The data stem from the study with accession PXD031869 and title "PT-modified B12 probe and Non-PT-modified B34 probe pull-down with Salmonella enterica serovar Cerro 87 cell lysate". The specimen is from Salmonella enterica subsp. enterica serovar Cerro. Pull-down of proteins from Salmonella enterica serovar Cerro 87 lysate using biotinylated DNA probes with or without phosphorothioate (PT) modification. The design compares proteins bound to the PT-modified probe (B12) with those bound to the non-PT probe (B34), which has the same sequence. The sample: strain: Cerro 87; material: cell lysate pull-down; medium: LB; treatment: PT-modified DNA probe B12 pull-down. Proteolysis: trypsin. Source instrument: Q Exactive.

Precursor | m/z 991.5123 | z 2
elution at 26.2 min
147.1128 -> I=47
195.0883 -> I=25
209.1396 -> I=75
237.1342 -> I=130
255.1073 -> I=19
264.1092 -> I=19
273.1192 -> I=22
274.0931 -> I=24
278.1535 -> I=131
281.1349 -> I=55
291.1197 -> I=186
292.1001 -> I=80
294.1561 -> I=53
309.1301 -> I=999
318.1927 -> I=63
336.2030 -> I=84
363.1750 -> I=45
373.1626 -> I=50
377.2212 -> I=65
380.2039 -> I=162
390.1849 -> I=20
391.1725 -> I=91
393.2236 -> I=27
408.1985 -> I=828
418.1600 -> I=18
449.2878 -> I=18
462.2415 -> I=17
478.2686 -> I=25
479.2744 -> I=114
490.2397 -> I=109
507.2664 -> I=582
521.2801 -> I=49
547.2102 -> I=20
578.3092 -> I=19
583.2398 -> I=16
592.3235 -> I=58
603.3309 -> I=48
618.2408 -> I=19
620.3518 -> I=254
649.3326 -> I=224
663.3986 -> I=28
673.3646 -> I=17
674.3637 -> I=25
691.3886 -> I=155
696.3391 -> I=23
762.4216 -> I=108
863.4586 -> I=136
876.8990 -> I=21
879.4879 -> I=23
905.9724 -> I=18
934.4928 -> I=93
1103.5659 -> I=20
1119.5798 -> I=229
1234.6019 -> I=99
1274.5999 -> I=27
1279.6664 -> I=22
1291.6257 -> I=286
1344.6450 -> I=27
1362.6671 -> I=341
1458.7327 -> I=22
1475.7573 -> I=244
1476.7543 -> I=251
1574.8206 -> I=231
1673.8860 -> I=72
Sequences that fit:
1. NGHVVIAGDGQATLGNTVMK - confident, 99%
PTMs: none
Molecular formula: C83H140N26O28S
Matched intensity: 92%
Cleavages seen: 16 of 19
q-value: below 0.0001
Precursor neutral mass: 1981.010 Da
Assignments:
147.1128 -> I=47 (y1)
195.0883 -> I=25 (internal GH)
209.1396 -> I=75 (internal HV-CO)
237.1342 -> I=130 (internal HV)
255.1073 -> I=19 (internal GNT-H2O)
264.1092 -> I=19 (n/a)
273.1192 -> I=22 (internal GNT)
274.0931 -> I=24 (n/a)
278.1535 -> I=131 (y2)
281.1349 -> I=55 (a3)
291.1197 -> I=186 (b3-H2O)
292.1001 -> I=80 (b3-NH3)
294.1561 -> I=53 (internal GHV)
309.1301 -> I=999 (b3)
318.1927 -> I=63 (n/a)
336.2030 -> I=84 (internal HVV)
363.1750 -> I=45 (n/a)
373.1626 -> I=50 (n/a)
377.2212 -> I=65 (y3)
380.2039 -> I=162 (a4)
390.1849 -> I=20 (b4-H2O)
391.1725 -> I=91 (b4-NH3)
393.2236 -> I=27 (internal GHVV)
408.1985 -> I=828 (b4)
418.1600 -> I=18 (n/a)
449.2878 -> I=18 (internal HVVI)
462.2415 -> I=17 (n/a)
478.2686 -> I=25 (y4)
479.2744 -> I=114 (a5)
490.2397 -> I=109 (b5-NH3)
507.2664 -> I=582 (b5)
521.2801 -> I=49 (n/a)
547.2102 -> I=20 (n/a)
578.3092 -> I=19 (n/a)
583.2398 -> I=16 (n/a)
592.3235 -> I=58 (n/a)
603.3309 -> I=48 (n/a)
618.2408 -> I=19 (n/a)
620.3518 -> I=254 (b6)
649.3326 -> I=224 (y6)
663.3986 -> I=28 (n/a)
673.3646 -> I=17 (n/a)
674.3637 -> I=25 (b7-NH3)
691.3886 -> I=155 (b7)
696.3391 -> I=23 (n/a)
762.4216 -> I=108 (y7)
863.4586 -> I=136 (y8)
876.8990 -> I=21 (n/a)
879.4879 -> I=23 (n/a)
905.9724 -> I=18 (y18^2)
934.4928 -> I=93 (y9)
1103.5659 -> I=20 (n/a)
1119.5798 -> I=229 (y11)
1234.6019 -> I=99 (y12)
1274.5999 -> I=27 (y13-NH3)
1279.6664 -> I=22 (n/a)
1291.6257 -> I=286 (y13)
1344.6450 -> I=27 (y14-H2O)
1362.6671 -> I=341 (y14)
1458.7327 -> I=22 (y15-NH3)
1475.7573 -> I=244 (y15)
1476.7543 -> I=251 (y15 isotope)
1574.8206 -> I=231 (y16)
1673.8860 -> I=72 (y17)